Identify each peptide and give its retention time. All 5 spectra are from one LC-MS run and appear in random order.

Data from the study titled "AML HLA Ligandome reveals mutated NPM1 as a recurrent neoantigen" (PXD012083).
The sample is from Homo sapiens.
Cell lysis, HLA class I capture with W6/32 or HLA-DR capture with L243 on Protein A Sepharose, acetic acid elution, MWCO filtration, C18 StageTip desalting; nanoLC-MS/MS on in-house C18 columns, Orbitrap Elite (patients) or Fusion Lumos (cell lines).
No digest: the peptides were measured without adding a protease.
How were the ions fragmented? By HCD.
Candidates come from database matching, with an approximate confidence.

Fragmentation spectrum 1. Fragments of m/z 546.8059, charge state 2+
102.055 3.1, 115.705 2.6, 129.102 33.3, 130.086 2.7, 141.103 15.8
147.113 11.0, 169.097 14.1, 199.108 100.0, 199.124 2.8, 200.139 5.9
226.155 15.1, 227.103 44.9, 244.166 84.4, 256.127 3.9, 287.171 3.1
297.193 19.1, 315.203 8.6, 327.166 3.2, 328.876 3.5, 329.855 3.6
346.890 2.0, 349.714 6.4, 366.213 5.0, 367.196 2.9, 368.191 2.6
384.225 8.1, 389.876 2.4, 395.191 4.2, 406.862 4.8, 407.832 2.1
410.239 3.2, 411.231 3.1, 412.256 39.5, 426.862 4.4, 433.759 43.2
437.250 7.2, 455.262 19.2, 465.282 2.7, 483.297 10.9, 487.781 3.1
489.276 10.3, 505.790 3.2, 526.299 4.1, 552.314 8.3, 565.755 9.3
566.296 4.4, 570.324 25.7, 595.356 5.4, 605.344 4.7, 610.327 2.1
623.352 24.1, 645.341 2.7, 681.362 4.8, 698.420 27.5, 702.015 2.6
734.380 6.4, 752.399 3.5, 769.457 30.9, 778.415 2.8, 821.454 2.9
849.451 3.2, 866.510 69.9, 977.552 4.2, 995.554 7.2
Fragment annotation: 147.113 y1, 244.166 y2, 315.203 y3, 412.256 y4, 483.297 y5, 570.324 y6, 698.420 y7, 349.714 y7++, 769.457 y8, 866.510 y9, 433.759 y9++, 995.554 y10, 227.103 b2, 395.191 b4, 610.327 b6, 681.362 b7, 778.415 b8, 849.451 b9, 129.102 y1-H2O, 130.086 y1-NH3, 226.155 y2-H2O, 297.193 y3-H2O, 552.314 y6-H2O, 977.552 y10-H2O, 489.276 y10-H2O++, 199.108 a2, 367.196 a4, 821.454 a9, 141.103 PA-CO internal, 169.097 PA internal, 200.139 AK internal, 287.171 AKS internal, 327.166 SAPA internal, 384.225 PAKS internal, 455.262 PAKSA internal, 102.055 imm E
Peptide call: PEPAKSAPAPK, confident
tR = 16.0 min

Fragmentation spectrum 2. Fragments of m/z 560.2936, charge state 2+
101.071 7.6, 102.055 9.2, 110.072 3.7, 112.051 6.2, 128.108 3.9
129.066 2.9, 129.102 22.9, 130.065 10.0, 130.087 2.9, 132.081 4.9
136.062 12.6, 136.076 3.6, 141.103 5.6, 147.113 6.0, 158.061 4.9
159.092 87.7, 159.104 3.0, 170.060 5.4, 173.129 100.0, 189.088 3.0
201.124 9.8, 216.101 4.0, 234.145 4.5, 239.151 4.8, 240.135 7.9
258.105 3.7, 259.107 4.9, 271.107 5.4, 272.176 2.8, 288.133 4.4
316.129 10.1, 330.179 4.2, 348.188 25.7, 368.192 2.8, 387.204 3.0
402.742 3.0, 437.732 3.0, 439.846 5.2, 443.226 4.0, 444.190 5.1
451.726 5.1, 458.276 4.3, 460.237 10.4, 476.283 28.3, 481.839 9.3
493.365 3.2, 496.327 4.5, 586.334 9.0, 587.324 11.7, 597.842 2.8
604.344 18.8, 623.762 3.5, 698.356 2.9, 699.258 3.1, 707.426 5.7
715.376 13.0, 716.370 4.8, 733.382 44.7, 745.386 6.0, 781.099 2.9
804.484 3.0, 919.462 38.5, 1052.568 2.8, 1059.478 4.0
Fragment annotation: 147.113 y1, 234.145 y2, 348.188 y4, 476.283 y5, 604.344 y6, 733.382 y7, 919.462 y8, 460.237 y8++, 201.124 b2, 387.204 b3, 129.102 y1-H2O, 130.087 y1-NH3, 330.179 y4-H2O, 458.276 y5-H2O, 586.334 y6-H2O, 715.376 y7-H2O, 451.726 y8-NH3++, 173.129 a2, 288.133 WE-CO internal, 316.129 WE internal, 443.226 EQKG internal, 444.190 WEQ internal, 101.071 imm Q, 102.055 imm E, 159.092 imm W
Peptide call: SLWEQKGGSK, confident
tR = 39.3 min

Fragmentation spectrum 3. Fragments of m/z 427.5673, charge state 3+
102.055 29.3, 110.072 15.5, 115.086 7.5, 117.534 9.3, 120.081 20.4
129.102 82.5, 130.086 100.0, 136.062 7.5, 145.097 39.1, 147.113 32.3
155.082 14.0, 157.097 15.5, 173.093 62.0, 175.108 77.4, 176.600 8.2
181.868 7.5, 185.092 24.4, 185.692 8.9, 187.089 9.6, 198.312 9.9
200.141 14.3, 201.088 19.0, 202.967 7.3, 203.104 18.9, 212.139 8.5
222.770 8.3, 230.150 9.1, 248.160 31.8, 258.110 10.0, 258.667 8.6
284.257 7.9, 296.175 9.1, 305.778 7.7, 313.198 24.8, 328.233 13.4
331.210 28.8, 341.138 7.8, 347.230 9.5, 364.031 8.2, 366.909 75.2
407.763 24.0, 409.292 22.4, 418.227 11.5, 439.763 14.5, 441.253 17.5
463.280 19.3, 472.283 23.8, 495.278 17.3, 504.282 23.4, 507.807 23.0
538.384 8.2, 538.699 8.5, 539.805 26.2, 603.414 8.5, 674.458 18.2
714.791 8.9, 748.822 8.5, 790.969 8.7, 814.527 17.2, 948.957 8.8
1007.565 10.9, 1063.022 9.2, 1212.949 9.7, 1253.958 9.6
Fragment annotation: 147.113 y1, 248.160 y2, 347.230 y3, 603.414 y5, 674.458 y6, 439.763 y8++, 1007.565 y9, 504.282 y9++, 539.805 y10++, 203.104 b2, 129.102 y1-H2O, 130.086 y1-NH3, 230.150 y2-H2O, 407.763 y8-CH4SO++, 472.283 y9-CH4SO++, 495.278 y9-H2O++, 185.092 b2-H2O, 175.108 a2, 258.110 AEG internal, 328.233 AKK internal, 102.055 imm E
Peptide call: TTAEGM[+15.9949]AKKVTK, confident
tR = 32.9 min

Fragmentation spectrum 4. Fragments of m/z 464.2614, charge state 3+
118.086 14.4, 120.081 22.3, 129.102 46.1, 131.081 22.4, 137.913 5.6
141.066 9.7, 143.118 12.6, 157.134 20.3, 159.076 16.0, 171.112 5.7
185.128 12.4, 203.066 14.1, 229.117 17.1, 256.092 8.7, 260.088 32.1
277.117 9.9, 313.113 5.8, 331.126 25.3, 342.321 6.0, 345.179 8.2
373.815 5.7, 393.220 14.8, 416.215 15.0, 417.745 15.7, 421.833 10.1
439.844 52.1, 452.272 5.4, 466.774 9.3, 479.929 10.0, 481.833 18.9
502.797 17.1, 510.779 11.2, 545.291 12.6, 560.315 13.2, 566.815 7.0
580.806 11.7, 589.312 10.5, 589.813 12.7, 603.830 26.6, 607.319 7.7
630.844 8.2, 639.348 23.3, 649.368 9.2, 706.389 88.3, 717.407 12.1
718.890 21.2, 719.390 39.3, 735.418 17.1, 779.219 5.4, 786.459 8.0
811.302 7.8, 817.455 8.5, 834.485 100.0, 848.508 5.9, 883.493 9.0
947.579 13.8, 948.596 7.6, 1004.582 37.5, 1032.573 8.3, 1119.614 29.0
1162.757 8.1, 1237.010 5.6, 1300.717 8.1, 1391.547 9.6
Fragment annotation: 118.086 y1, 649.368 y5, 706.389 y6, 834.485 y7, 417.745 y7++, 947.579 y8, 1004.582 y9, 502.797 y9++, 1119.614 y10, 560.315 y10++, 603.830 y11++, 639.348 y12++, 185.128 b2, 229.117 y2-H2O, 345.179 y6-NH3++, 817.455 y7-NH3, 630.844 y12-NH3++, 157.134 a2, 131.081 AS-CO internal, 141.066 AS-H2O internal, 143.118 GL-CO internal, 159.076 AS internal, 171.112 GL internal, 203.066 SD internal, 260.088 SDG internal, 277.117 FE internal, 331.126 ASDG internal, 120.081 imm F
Peptide call: IASDGLKGRVFEV, confident
tR = 94.2 min

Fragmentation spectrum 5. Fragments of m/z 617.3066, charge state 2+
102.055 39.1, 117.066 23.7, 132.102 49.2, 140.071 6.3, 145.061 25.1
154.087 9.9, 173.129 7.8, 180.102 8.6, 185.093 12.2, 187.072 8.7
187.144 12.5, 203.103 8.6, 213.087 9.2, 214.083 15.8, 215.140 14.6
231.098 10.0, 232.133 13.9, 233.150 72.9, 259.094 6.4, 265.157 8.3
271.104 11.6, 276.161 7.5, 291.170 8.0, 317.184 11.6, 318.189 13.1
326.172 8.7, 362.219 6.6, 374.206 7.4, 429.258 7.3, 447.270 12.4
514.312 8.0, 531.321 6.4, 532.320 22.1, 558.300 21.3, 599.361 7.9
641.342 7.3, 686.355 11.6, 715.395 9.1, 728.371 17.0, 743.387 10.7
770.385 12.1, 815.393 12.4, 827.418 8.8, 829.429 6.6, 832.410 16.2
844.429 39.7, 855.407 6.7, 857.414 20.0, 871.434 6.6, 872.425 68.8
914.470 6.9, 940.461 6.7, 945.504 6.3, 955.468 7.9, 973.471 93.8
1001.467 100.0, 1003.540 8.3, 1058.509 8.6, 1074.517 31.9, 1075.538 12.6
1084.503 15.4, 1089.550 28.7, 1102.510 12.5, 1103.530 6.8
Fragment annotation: 132.102 y1, 233.150 y2, 832.410 y7, 945.504 y8, 1089.550 y10, 145.061 b2, 558.300 b6, 686.355 b7, 743.387 b8, 872.425 b9, 1001.467 b10, 1102.510 b11, 215.140 y2-H2O, 815.393 y7-NH3, 214.083 b3-H2O, 271.104 b4-H2O, 855.407 b9-NH3, 1084.503 b11-H2O, 117.066 a2, 844.429 a9, 973.471 a10, 1074.517 a11, 187.072 GE internal, 203.103 ET-CO internal, 213.087 ET-H2O internal, 231.098 ET internal, 259.094 EE internal, 102.055 imm E
Peptide call: GSSGLRQGEETL, confident
tR = 57.2 min